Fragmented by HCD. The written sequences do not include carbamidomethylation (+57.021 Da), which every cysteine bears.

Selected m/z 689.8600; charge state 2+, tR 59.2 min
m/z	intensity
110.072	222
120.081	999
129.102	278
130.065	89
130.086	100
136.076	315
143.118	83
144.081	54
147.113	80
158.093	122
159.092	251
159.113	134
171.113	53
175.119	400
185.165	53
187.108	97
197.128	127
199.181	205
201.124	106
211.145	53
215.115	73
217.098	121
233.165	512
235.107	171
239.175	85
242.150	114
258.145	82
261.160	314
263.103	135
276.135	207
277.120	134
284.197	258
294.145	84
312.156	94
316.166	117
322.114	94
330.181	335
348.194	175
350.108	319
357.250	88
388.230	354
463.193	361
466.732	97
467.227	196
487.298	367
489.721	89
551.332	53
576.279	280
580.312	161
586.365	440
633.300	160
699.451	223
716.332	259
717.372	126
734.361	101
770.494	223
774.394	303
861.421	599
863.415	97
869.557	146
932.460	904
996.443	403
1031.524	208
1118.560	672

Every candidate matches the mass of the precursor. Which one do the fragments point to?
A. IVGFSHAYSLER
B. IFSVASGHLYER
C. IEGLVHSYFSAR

IFSVASGHLYER, labeled B.

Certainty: 0.99
Interpreted peaks: immonium F at 120.081 | y(8) at 932.460 | y(10) at 1118.560 | y(7) at 861.421 | a(2) at 233.165 | y(1) at 175.119 | b(3)-H2O at 330.181 | immonium Y at 136.076 | b(2) at 261.160 | y(6) at 774.394 | immonium H at 110.072 | y(9) at 1031.524 | y(3) at 467.227 | b(3) at 348.194 | internal FS at 235.107 | y(4) at 580.312 | internal SV-CO at 159.113 | y(5) at 717.372 | y(1)-NH3 at 158.093 | internal FS-H2O at 217.098 | internal SV at 187.108 | y(8)(2+) at 466.732 | internal VA-CO at 143.118 | internal SVA at 258.145 | internal VA at 171.113